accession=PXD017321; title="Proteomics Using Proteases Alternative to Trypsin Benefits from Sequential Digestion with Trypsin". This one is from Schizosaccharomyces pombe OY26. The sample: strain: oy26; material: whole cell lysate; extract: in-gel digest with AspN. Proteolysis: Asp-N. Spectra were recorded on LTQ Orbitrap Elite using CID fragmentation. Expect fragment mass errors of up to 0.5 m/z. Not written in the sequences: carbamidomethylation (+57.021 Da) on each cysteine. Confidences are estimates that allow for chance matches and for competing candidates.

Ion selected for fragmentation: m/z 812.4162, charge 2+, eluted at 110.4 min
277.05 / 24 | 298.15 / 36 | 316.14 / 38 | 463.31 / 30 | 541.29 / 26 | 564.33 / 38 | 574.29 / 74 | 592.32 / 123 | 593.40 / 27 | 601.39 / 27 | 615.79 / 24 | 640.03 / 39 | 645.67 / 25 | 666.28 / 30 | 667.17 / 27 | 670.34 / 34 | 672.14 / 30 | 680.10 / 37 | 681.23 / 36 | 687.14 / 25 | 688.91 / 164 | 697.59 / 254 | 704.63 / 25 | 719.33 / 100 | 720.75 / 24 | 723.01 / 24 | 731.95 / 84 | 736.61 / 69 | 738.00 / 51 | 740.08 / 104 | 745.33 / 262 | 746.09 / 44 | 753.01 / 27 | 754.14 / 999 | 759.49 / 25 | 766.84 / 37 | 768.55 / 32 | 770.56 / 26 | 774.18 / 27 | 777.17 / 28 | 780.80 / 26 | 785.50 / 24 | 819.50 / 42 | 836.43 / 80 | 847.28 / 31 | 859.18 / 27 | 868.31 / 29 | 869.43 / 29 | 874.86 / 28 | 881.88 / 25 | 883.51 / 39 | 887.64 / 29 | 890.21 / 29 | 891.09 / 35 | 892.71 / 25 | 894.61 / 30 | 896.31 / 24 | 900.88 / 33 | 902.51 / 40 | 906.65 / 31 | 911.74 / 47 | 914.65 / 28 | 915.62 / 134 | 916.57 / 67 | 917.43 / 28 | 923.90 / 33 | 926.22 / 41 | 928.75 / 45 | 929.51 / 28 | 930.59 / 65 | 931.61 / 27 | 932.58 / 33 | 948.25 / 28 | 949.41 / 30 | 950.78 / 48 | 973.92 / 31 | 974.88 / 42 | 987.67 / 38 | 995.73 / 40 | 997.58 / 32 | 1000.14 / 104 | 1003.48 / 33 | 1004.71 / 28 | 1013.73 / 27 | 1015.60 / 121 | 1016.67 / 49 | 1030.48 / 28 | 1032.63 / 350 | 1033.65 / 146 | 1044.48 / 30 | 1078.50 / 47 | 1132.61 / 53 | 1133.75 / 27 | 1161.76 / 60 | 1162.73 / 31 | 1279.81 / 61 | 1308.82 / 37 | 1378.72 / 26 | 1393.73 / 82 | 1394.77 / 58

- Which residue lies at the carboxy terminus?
  Valine (V).

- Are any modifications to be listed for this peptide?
  No reportable modification.

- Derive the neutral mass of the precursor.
  The calculation (m/z − 1.00728) × 2 returns 1622.818 Da.

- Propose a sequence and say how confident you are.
  DSIFEPVKSEFNLV
Chance of being right: 99%
Alternatives: none close

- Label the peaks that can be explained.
  m/z 298.15: b3-H2O
m/z 316.14: b3
m/z 463.31: b4
m/z 564.33: a5
m/z 574.29: b5-H2O
m/z 592.32: b5
m/z 593.40: b5 isotope
m/z 697.59: b12^2+
m/z 754.14: b13^2+
m/z 819.50: y7-NH3
m/z 836.43: y7
m/z 916.57: b8
m/z 917.43: b8 isotope
m/z 1003.48: b9
m/z 1015.60: y9-NH3
m/z 1016.67: y9-NH3 isotope
m/z 1032.63: y9
m/z 1033.65: y9 isotope
m/z 1132.61: b10
m/z 1133.75: b10 isotope
m/z 1161.76: y10
m/z 1162.73: y10 isotope
m/z 1279.81: b11
m/z 1308.82: y11
m/z 1393.73: b12
m/z 1394.77: b12 isotope

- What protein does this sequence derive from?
  FACT complex subunit spt16 (spt16, O94267), residues 150 to 163.

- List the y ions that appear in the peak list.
  y7, y9, y10 and y11.

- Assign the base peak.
  m/z 754.14: b13^2+, the first 13 residues (DSIFEPVKSEFNL), charge 2+.